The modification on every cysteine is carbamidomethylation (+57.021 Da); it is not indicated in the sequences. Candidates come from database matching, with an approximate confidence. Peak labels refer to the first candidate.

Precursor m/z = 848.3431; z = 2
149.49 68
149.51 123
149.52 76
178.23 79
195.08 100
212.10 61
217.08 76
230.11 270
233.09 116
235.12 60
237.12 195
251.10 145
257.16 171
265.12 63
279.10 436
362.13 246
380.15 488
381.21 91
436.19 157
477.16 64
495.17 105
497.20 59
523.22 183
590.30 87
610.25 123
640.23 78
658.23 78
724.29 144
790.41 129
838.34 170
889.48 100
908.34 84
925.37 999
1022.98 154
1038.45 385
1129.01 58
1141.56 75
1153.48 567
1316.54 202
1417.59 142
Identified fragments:
ion	m/z
internal DT	217.08
internal TY-28	237.12
a(2)	251.10
internal TY	265.12
b(2)	279.10
b(3)-18	362.13
b(3)	380.15
y(3)	436.19
internal DTYD	495.17
y(4)	523.22
y(5)	610.25
b(5)-18	640.23
b(5)	658.23
y(6)	724.29
y(7)	838.34
y(8)-17	908.34
y(8)	925.37
y(9)	1038.45
y(10)	1153.48
y(11)	1316.54
y(12)	1417.59
Hits:
1. YDTYDISNNSSCEK: 0.99
Modified residues: only the fixed ones; Monoisotopic mass: 1694.6730 Da; Mass error: -0.8 ppm; Cleavages seen: 10 of 13; Observed mass: 1694.672 Da; Residues the ladder does not order: Y1-D2, C12-K14

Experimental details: Source species: Plasmodium berghei anka.